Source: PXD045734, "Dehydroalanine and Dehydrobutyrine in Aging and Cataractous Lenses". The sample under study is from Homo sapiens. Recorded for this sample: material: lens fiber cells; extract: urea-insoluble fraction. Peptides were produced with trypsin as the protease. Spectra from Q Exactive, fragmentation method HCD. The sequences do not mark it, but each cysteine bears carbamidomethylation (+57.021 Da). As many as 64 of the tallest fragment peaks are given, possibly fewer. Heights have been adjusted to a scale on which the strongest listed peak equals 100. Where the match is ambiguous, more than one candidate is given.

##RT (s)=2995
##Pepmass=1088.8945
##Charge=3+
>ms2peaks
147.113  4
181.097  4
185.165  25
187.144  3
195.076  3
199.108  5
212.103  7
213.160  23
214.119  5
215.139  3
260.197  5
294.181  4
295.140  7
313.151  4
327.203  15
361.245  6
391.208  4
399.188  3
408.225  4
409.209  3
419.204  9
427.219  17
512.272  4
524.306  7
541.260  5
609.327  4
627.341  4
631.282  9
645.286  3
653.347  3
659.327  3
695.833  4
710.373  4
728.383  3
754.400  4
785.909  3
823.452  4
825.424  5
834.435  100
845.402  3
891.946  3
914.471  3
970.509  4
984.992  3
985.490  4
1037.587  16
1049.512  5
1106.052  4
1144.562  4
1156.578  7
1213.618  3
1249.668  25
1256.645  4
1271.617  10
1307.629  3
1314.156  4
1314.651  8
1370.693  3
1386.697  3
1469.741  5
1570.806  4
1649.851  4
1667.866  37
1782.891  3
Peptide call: IVNPTLDSLTLEWDPPSHPN(deam)GILTEYTLK
How sure: 98%
Mods: deamidation on N20
Chemical formula: C149H230N34O48
Error: +0.5 ppm
Matched intensity: 82%
Backbone bonds with an ion: 20 of 28
Taxon: Homo sapiens
Neutral mass: 3263.662 Da
Stretches of unproven order: I1-V2, P4-T5, S8-L9, P16-H18, P19-N20, G21-L23
What each peak is:
y1+ +K: 147.113
y2+ +L: 260.197
y3+ +T: 361.245
y4+ +Y: 524.306
y5+ +E: 653.347
y6+ +T: 754.400
y9+ +GIL: 1037.587
y11+ +PN(deam): 1249.668
y14+ +PSH: 1570.806
y14++: 785.909
y15+ +P: 1667.866
y15++: 834.435
y16+ +D: 1782.891
y16++: 891.946
y17++ +W: 984.992
y18++ +E: 1049.512
y19++ +L: 1106.052
y20++ +T: 1156.578
y22++ +SL: 1256.645
y23++ +D: 1314.156
y24++ +L: 1370.693
y26++ +PT: 1469.741
b2+ +IV: 213.160
b3+ +N: 327.203
y13-H2O++: 728.383
y15-H2O+: 1649.851
y15-H2O++: 825.424
a2+: 185.165
int. PT-H2O: 181.097
int. TL-CO: 187.144
int. PT: 199.108
int. NP: 212.103
int. VN: 214.119
int. TL: 215.139
int. NPT-H2O: 295.140
int. NPT: 313.151
int. PPSH: 419.204
int. PTLD: 427.219
int. PPSHPN(deam): 631.282
y17++ 13C: 985.490
y23++ 13C: 1314.651